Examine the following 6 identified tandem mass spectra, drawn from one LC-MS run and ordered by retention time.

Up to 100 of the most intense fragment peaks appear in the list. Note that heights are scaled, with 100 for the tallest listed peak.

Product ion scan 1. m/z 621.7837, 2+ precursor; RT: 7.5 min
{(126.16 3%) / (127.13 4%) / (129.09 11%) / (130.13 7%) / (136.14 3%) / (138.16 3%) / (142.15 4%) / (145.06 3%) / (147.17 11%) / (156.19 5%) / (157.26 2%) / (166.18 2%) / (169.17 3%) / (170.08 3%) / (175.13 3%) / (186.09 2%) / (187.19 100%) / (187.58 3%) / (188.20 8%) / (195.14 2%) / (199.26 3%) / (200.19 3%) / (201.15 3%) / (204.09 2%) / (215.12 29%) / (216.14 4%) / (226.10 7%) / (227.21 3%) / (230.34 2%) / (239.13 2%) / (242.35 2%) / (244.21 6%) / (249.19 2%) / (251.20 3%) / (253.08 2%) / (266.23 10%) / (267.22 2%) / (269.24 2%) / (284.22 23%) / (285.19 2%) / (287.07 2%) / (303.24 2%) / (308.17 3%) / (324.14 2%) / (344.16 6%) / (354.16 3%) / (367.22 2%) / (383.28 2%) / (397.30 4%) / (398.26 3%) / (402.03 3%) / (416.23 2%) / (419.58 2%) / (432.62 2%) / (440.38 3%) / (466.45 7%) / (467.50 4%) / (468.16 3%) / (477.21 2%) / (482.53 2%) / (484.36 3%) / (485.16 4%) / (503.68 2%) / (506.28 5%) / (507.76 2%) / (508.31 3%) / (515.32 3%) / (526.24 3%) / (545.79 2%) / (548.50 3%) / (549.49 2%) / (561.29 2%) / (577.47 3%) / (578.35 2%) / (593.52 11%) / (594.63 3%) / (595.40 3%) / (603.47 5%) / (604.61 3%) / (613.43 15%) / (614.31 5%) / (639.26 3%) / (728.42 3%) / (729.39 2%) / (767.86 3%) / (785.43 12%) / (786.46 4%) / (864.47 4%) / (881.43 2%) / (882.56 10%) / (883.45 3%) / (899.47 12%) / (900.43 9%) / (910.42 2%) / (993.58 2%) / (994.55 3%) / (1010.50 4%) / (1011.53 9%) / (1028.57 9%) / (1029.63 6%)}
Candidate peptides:
#1 DVENGDSEIHK, 0.99
Formula: C50H79N15O22
Precursor mass error: +0.4 ppm
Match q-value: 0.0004
Organism: Apis mellifera
Matched peaks: y1-H2O+ at 129.09; y1+ at 147.17; a2+ at 187.19; b2+ at 215.12; y2-H2O+ at 266.23; y2+ at 284.22; b3+ at 344.16; y3+ at 397.30; y4-H2O+ at 508.31; b5+ at 515.32; y4+ at 526.24; y5-H2O+ at 595.40; y6+ at 728.42; y6+ M+1 at 729.39; y7+ at 785.43; y7+ M+1 at 786.46; y8-H2O+ at 881.43; y8+ at 899.47; y9-H2O+ at 1010.50; y9-NH3+ at 1011.53; y9+ at 1028.57; y9+ M+1 at 1029.63

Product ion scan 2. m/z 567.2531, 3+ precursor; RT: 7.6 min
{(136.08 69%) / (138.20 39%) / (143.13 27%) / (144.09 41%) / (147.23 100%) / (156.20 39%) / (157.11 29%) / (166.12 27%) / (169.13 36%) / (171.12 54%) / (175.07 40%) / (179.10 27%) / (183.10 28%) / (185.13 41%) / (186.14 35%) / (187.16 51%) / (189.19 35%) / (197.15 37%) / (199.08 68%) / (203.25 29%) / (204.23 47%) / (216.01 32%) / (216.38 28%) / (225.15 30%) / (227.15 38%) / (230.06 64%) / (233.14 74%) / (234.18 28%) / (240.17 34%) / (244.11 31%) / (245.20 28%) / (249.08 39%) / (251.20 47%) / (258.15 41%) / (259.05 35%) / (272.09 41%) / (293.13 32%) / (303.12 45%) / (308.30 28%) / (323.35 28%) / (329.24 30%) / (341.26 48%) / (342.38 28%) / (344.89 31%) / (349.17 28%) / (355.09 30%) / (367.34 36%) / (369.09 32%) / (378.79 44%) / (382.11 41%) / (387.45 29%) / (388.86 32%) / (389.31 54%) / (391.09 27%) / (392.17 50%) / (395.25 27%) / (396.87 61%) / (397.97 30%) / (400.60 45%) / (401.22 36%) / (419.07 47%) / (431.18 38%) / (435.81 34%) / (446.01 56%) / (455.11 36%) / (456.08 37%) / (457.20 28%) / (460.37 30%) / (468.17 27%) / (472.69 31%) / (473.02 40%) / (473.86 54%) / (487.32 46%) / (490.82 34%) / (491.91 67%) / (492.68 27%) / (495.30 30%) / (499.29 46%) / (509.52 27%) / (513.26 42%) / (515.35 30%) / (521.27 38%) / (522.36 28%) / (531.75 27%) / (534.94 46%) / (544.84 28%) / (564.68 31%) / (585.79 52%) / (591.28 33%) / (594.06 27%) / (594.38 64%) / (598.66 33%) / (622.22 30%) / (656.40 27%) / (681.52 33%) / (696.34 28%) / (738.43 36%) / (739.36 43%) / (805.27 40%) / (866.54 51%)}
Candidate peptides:
#1 M(ox)LQDGSGEGAGSPGHAGR, 0.90
Formula: C66H106N24O27S
Precursor mass error: -0.3 ppm
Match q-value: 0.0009
Organism: Apis mellifera
Matched peaks: y1+ at 175.07; a2+ at 233.14; y3+ at 303.12; b3+ at 389.31; b12-H2O++ at 544.84; y6+ at 594.38; y15++ at 656.40; y7+ at 681.52; y8+ at 738.43; y10+ at 866.54

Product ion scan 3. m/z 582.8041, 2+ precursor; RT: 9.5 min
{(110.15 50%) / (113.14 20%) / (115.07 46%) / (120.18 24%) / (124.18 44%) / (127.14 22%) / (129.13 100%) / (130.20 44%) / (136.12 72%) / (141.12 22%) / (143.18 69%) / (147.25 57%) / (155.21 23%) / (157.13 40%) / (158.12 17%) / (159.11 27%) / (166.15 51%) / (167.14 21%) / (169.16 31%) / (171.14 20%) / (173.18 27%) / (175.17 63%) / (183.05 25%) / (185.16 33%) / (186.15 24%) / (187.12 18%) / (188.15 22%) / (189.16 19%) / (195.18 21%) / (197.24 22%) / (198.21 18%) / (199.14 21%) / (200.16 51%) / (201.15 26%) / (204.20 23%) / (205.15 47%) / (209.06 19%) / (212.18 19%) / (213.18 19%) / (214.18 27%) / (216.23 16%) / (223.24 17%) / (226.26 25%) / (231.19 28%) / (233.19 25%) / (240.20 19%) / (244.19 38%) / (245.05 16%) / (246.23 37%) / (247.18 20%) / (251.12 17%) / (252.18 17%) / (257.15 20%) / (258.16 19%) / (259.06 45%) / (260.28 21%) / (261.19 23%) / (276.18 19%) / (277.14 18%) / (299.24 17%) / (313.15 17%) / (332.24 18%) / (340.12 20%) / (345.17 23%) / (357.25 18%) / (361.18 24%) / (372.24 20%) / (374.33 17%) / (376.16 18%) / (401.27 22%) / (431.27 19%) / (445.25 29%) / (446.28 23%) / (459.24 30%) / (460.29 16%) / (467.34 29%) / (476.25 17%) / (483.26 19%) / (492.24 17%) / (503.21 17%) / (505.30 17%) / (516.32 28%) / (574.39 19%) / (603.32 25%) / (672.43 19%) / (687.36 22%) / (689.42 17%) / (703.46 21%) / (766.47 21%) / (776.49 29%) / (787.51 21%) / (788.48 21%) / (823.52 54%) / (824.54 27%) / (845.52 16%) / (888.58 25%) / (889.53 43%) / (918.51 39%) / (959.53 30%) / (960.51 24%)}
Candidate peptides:
#1 AAAQGYSAAQVK, 0.99
Formula: C50H81N15O17
Precursor mass error: +0.1 ppm
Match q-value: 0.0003
Organism: Apis mellifera
Matched peaks: a2+ at 115.07; y1-H2O+ at 129.13; immonium Y at 136.12; b2+ at 143.18; y1+ at 147.25; b3+ at 214.18; y2+ at 246.23; y3-NH3+ at 357.25; y3+ at 374.33; y4+ at 445.25; y5+ at 516.32; y7+ at 766.47; y8+ at 823.52; y8+ M+1 at 824.54

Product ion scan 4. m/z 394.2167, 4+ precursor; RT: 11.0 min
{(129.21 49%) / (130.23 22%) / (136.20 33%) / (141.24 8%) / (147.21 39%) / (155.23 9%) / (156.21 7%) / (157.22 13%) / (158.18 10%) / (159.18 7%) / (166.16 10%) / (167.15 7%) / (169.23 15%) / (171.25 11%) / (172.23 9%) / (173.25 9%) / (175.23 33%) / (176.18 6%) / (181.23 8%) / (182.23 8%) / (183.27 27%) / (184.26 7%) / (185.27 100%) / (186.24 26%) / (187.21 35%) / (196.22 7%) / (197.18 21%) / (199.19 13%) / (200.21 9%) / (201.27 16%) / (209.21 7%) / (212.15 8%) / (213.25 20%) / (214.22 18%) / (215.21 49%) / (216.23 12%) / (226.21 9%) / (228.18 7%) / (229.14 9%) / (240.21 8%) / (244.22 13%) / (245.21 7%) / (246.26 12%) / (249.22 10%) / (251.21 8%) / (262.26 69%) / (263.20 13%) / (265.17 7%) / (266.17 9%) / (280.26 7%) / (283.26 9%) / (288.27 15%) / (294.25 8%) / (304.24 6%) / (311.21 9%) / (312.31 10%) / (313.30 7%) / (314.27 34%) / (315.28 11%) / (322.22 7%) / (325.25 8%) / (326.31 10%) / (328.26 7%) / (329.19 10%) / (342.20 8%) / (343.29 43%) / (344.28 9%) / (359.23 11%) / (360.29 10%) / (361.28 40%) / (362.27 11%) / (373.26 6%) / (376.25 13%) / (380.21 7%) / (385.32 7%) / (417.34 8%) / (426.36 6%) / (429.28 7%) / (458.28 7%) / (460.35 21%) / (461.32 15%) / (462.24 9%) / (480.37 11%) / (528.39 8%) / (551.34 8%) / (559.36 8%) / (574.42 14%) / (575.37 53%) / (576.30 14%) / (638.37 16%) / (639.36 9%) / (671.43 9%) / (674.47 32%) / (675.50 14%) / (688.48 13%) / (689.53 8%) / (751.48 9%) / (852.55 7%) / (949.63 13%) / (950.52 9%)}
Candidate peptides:
#1 IDPNGKPTLSAHPAR, 0.99
Formula: C68H112N22O21
Precursor mass error: +0.3 ppm
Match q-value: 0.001
Organism: Apis mellifera
Matched peaks: y1-H2O+ at 157.22; y1+ at 175.23; a2+ at 201.27; y2-H2O+ at 228.18; b2+ at 229.14; y2+ at 246.26; y3-H2O+ at 325.25; b3+ at 326.31; y3+ at 343.29; y7++ at 376.25; y4+ at 480.37; y5+ at 551.34; y6+ at 638.37; y7+ at 751.48; y8+ at 852.55; y9+ at 949.63; y9+ M+1 at 950.52

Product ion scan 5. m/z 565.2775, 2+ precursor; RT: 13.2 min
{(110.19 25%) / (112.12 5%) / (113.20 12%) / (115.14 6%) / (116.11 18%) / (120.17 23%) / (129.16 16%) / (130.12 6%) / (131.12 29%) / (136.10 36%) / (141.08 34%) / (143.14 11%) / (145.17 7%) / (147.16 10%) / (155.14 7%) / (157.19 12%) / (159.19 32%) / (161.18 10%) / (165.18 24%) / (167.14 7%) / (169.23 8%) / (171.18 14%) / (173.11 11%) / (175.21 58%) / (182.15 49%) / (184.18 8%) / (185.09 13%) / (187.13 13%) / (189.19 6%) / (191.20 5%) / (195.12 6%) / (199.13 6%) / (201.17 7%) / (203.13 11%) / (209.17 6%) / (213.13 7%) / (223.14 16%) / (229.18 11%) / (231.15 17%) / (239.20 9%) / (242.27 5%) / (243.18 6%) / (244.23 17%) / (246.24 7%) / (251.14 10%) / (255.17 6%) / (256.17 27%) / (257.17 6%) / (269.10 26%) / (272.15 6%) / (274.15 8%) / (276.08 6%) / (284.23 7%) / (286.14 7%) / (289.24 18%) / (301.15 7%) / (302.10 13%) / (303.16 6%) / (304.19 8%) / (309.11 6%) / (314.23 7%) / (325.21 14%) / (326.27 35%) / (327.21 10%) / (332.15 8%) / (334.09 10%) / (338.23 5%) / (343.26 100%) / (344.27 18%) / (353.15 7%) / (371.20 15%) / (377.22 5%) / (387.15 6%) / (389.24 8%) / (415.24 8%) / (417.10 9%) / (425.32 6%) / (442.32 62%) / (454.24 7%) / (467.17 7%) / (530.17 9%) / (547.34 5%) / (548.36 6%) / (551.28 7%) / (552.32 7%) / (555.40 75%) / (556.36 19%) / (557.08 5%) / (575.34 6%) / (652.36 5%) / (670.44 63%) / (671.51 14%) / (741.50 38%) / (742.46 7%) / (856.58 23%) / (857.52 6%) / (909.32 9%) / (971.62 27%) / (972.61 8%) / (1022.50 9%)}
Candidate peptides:
#1 GTDDADLVPAR, 0.99
Formula: C46H76N14O19
Precursor mass error: -0.6 ppm
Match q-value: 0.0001
Organism: Apis mellifera
Matched peaks: a2+ at 131.12; b2-H2O+ at 141.08; y1-H2O+ at 157.19; b2+ at 159.19; y1+ at 175.21; y2-NH3+ at 229.18; b3-H2O+ at 256.17; b3+ at 274.15; y3-H2O+ at 325.21; y3-NH3+ at 326.27; y3+ at 343.26; b4-H2O+ at 371.20; b4+ at 389.24; y4-NH3+ at 425.32; y4+ at 442.32; y5+ at 555.40; b6+ at 575.34; y6-H2O+ at 652.36; y6+ at 670.44; y6+ M+1 at 671.51; y7+ at 741.50; y7+ M+1 at 742.46; y8+ at 856.58; y8+ M+1 at 857.52; y9+ at 971.62; y9+ M+1 at 972.61

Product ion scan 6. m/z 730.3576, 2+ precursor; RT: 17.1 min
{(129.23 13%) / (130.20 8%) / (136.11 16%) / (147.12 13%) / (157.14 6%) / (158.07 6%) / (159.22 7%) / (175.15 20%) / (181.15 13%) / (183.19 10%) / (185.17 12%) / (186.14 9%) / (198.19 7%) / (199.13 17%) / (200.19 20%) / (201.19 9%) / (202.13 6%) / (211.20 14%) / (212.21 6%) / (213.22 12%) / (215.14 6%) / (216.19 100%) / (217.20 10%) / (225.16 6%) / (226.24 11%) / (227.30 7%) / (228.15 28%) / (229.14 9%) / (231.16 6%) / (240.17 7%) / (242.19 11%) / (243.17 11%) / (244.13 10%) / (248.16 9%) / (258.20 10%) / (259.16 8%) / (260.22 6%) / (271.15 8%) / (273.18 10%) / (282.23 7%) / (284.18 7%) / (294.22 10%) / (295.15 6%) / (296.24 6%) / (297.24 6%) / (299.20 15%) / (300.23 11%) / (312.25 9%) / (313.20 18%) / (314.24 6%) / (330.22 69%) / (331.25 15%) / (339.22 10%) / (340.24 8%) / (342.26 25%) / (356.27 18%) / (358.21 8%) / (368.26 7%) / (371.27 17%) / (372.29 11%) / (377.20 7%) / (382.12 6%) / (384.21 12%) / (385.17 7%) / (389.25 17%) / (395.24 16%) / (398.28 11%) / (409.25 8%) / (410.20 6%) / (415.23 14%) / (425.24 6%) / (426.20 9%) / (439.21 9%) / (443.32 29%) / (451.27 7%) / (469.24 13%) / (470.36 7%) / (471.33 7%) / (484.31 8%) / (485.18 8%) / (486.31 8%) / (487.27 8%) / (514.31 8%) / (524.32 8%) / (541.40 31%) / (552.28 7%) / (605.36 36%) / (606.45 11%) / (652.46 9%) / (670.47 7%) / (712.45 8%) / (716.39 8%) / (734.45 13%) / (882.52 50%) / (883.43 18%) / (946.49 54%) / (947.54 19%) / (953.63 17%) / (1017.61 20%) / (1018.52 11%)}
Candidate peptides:
#1 SQNLAPDEPLM(ox)TK, 0.99
Formula: C61H102N16O23S
Precursor mass error: -1.2 ppm
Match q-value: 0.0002
Organism: Apis mellifera
Matched peaks: y1+ at 147.12; b2-H2O+ at 198.19; b2-NH3+ at 199.13; b2+ at 216.19; y2-NH3+ at 231.16; y2+ at 248.16; b3-H2O+ at 312.25; b3-NH3+ at 313.20; b3+ at 330.22; y3-H2O+ at 377.20; y3+ at 395.24; a4+ at 415.23; b4-NH3+ at 426.20; b4+ at 443.32; b5+ at 514.31; y5+ at 605.36; y5+ M+1 at 606.45; y6-H2O+ at 716.39; y6+ at 734.45; y8+ at 946.49; y8+ M+1 at 947.54; y9+ at 1017.61; y9+ M+1 at 1018.52

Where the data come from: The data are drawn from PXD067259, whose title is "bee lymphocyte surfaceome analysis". This one is from Apis mellifera. The sample: material: hemocytes; extract: cell-surface tryptic shaving peptides. Proteolysis was carried out with trypsin. The measurements used Orbitrap Exploris 240 as the mass spectrometer and HCD for fragmentation. MS2 resolution: low (0.5 m/z tolerance).